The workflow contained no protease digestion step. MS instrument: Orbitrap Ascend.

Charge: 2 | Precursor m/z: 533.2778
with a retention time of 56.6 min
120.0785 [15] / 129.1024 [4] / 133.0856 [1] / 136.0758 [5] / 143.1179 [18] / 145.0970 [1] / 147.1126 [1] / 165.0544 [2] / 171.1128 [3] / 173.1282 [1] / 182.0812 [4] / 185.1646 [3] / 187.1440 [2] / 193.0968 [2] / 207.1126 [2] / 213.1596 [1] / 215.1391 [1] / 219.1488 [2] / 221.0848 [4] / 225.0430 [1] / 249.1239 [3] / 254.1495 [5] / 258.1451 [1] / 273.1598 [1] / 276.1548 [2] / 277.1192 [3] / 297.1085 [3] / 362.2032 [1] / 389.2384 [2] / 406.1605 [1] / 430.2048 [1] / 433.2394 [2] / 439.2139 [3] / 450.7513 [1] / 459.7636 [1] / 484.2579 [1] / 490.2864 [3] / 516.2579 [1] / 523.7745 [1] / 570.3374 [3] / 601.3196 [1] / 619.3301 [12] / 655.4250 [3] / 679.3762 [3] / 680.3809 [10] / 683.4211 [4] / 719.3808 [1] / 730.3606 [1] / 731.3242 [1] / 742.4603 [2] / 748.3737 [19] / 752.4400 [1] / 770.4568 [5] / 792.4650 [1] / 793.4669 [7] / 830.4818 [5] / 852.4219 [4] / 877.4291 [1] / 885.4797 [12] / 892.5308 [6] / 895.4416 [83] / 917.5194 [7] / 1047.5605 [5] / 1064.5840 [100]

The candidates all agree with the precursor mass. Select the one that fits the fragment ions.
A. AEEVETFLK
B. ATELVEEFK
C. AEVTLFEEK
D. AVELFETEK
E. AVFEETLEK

Answer: E
b and y ions with a match: 2 for A, 1 for B, 3 for C, 4 for D and 8 for E.

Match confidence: 99%
Assignments: [(120.0785, "imm(F)"), (129.1024, "y1-H2O"), (143.1179, "a2"), (147.1126, "y1"), (171.1128, "b2"), (187.1440, "internal TL-CO"), (215.1391, "internal TL"), (249.1239, "internal FE-CO"), (258.1451, "y2-H2O"), (276.1548, "y2"), (277.1192, "internal FE"), (389.2384, "y3"), (406.1605, "internal FEE"), (439.2139, "y7-H2O(2+)"), (490.2864, "y4"), (601.3196, "y5-H2O"), (619.3301, "y5"), (730.3606, "y6-H2O"), (748.3737, "y6"), (877.4291, "y7-H2O"), (895.4416, "y7")]